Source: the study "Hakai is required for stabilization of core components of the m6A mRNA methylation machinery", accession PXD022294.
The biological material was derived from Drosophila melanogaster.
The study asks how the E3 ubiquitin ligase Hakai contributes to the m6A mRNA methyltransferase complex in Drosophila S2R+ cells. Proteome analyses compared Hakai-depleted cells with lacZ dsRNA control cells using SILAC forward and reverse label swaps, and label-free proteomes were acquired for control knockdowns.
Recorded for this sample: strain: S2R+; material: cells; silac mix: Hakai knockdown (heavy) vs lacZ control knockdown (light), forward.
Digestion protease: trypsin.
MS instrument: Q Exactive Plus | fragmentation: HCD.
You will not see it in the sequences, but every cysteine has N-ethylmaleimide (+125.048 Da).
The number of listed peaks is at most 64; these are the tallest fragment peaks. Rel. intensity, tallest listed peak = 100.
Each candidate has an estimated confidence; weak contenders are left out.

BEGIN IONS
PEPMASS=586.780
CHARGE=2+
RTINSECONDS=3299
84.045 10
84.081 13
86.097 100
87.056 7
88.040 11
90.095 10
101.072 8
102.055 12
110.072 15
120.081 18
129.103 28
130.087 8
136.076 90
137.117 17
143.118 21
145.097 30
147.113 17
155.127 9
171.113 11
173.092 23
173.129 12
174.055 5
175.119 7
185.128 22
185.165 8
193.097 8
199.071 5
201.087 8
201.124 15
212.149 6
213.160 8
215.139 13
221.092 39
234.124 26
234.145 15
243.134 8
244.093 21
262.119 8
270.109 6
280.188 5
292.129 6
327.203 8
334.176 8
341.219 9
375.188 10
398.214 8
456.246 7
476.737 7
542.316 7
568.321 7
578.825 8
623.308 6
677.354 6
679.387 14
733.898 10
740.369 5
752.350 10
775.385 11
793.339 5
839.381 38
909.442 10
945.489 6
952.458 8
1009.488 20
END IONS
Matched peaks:
84.045 E-H2O immonium
84.081 K-NH3 immonium
86.097 L/I immonium
102.055 E immonium
129.103 y1-H2O
130.087 y1-NH3
136.076 Y immonium
147.113 y1
193.097 a2
221.092 b2
234.145 y2
334.176 b3
476.737 y8++
623.308 y5
752.350 y6
775.385 y7-CH4SO
839.381 y7
945.489 y9-CH4SO
952.458 y8
1009.488 y9
Putative IDs:
  YGLSEM(ox)IQ(deam)SK | 98%
Mods: oxidation on M6 and deamidation on Q8
Explained intensity: 48%
Precursor neutral mass: 1171.545 Da